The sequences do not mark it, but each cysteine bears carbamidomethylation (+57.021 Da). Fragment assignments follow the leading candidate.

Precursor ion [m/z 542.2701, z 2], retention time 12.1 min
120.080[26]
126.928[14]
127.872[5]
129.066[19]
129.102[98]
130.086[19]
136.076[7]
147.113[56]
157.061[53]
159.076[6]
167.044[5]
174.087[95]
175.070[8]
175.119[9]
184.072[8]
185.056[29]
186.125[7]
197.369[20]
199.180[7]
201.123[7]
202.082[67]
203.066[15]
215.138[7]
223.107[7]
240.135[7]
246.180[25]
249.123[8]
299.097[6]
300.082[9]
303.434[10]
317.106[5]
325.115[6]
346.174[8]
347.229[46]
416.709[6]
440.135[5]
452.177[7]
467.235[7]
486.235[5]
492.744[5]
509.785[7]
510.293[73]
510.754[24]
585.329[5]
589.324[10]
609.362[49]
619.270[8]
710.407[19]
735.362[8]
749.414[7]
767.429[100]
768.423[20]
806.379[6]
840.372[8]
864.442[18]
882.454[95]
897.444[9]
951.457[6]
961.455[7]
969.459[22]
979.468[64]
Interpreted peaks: 147.113 (y1+ +K), 246.180 (y2+ +V), 347.229 (y3+ +T), 510.293 (y4+ +Y), 609.362 (y5+ +V), 710.407 (y6+ +T), 767.429 (y7+ +G), 882.454 (y8+ +D), 202.082 (b2+ +NS), 317.106 (b3+ +D), 129.102 (y1-H2O+), 130.086 (y1-NH3+), 749.414 (y7-H2O+), 864.442 (y8-H2O+), 184.072 (b2-H2O+), 185.056 (b2-NH3+), 299.097 (b3-H2O+), 300.082 (b3-NH3+), 174.087 (a2+), 159.076 (internal GT), 175.070 (internal SD-CO), 201.123 (internal TV), 203.066 (internal SD), 136.076 (imm Y)
Rank 1: NSDGTVYTVK - very strong, 99%
Calculated mass: 1082.5244 Da
Precursor error: +1.1 ppm
Explained intensity: 66%
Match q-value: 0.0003
Protein match: Uncharacterized protein (AWC38_SpisGene6162, A0A2B4SKS1)
Protein positions: 169-178
Protein's organism: Stylophora pistillata
Observed mass: 1082.526 Da
Residues whose order the peaks leave open: N1-S2

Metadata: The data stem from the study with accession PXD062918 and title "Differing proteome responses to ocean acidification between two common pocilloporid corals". Sample organism: Stylophora pistillata. Conditions of this sample: material: whole body tissue; treatment: seawater pCO2 ~940 ppm; time: 62 days; medium: seawater at 28 C; method: Q Exactive HF, label-free. The proteins underwent trypsin digestion. Fragmentation mode: HCD.